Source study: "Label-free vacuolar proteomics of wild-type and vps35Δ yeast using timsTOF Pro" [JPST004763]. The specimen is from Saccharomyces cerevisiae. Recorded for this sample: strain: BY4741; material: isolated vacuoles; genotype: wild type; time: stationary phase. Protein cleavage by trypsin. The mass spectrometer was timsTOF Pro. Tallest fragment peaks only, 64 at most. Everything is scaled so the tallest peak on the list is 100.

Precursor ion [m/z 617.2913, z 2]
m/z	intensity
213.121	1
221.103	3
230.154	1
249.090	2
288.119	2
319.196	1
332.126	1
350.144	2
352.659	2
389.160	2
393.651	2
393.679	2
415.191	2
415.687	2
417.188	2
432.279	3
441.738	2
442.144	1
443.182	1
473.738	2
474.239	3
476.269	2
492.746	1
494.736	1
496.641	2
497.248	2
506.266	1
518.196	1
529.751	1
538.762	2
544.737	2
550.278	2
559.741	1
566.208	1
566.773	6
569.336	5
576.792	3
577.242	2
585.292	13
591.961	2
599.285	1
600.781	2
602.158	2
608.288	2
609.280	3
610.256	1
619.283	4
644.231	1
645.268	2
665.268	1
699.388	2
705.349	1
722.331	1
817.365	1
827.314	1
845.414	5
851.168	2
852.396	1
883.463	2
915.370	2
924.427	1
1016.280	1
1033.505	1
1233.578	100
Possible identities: {"TGETM(+15.99)EHIATK": "90%"}
PTMs: oxidation on M5 | Formula: C50H84N14O20S | Precursor mass error: -2.2 ppm | Bonds covered: 6 of 10 | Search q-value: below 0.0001 | Source protein: Mitochondrial import inner membrane translocase subunit TIM44 (TIM44, Q01852) | Residues: 112-122 | Protein's organism: Saccharomyces cerevisiae | Measured neutral mass: 1232.568 Da
Peak labels:
213.121	1	?
221.103	3	?
230.154	1	y2-H2O+
249.090	2	?
288.119	2	b3+
319.196	1	y3+
332.126	1	?
350.144	2	?
352.659	2	?
389.160	2	b4+
393.651	2	?
393.679	2	?
415.191	2	?
415.687	2	?
417.188	2	?
432.279	3	y4+
441.738	2	y8-CH4SO++
442.144	1	?
443.182	1	?
473.738	2	y8++
474.239	3	?
476.269	2	?
492.746	1	?
494.736	1	?
496.641	2	?
497.248	2	?
506.266	1	?
518.196	1	b5-H2O+
529.751	1	y9-NH3++
538.762	2	?
544.737	2	?
550.278	2	?
559.741	1	?
566.208	1	?
566.773	6	y10++
569.336	5	y5+
576.792	3	?
577.242	2	?
585.292	13	precursor-CH4SO++
591.961	2	?
599.285	1	?
600.781	2	?
602.158	2	?
608.288	2	precursor-H2O++
609.280	3	?
610.256	1	?
619.283	4	?
644.231	1	?
645.268	2	?
665.268	1	?
699.388	2	?
705.349	1	?
722.331	1	?
817.365	1	?
827.314	1	?
845.414	5	y7+
851.168	2	?
852.396	1	?
883.463	2	?
915.370	2	b8+
924.427	1	?
1016.280	1	?
1033.505	1	?
1233.578	100	precursor+